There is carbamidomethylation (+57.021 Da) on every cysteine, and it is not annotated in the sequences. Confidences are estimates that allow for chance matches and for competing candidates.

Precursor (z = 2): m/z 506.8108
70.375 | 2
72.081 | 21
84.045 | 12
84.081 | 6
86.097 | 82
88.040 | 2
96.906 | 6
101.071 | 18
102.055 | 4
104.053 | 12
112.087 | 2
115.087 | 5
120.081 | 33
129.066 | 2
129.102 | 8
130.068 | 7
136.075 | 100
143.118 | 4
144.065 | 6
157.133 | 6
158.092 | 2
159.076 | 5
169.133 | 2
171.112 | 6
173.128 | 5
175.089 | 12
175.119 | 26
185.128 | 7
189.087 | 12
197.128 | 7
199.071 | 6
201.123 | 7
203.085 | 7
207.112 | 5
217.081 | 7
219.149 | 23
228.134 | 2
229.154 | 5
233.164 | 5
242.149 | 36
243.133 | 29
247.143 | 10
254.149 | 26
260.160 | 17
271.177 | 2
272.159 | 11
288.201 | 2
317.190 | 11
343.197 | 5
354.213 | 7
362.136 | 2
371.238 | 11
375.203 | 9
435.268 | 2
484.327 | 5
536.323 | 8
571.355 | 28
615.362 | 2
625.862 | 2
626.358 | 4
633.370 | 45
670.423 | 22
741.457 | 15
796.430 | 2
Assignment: ASLAVSIPVR - 99%
Modifications: none; Elemental formula: C45H81N13O13; Calculated mass: 1011.6077 Da; Matched intensity: 33%; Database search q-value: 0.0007; Neutral mass: 1011.607 Da
Interpreted peaks:
y1: 175.119
y3: 371.238
y4: 484.327
y5: 571.355
y6: 670.423
y7: 741.457
b2: 159.076
b3: 272.159
b4: 343.197
y1-NH3: 158.092
y3-NH3: 354.213
b3-H2O: 254.149
V immonium: 72.081
L/I immonium: 86.097
R-NH3 immonium: 112.087

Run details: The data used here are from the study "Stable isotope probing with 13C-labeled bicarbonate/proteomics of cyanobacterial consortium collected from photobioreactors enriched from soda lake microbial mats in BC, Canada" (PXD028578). Digestion enzyme: trypsin. Acquisition details: instrument Q Exactive, fragmentation HCD.